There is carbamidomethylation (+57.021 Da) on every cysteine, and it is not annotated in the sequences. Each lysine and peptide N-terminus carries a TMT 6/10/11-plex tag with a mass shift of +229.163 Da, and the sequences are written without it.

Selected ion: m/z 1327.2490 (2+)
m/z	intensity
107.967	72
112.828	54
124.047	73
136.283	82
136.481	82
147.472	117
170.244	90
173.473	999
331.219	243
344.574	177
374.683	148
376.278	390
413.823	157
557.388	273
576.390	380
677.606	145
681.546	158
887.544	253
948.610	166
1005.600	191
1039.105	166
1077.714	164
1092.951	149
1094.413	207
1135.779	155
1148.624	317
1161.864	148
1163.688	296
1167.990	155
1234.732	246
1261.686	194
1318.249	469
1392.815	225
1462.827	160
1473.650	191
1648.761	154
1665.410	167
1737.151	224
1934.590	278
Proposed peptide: TLLTTGACTLGTASAGGTTITVK - 99%
Modified residues: only the fixed ones
Formula: C108[13C]8H203N27[15N]2O38S
Monoisotopic mass: 2652.4774 Da
Explained intensity: 44%
Bond coverage: 11 of 22
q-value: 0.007
Order not shown by the fragments: T4-A7, C8-T9, G11-T12, S14-A15, G17-I20, T21-V22
Labelled peaks: 376.28 [y1], 576.39 [y3], 948.61 [y7], 1005.60 [y8], 1163.69 [y10], 1234.73 [y11], 1392.82 [y13], 331.22 [b1], 557.39 [b3], 887.54 [b7], 1148.62 [b9], 1261.69 [b10], 1318.25 [precursor-18(2+)]

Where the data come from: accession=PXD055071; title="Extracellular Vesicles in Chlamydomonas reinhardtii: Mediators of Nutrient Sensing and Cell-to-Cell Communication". Sample organism: Chlamydomonas reinhardtii. Sample conditions: material: extracellular vesicles from culture medium. Proteins were cut into peptides with trypsin. Instrument: Orbitrap Fusion; fragmentation: HCD.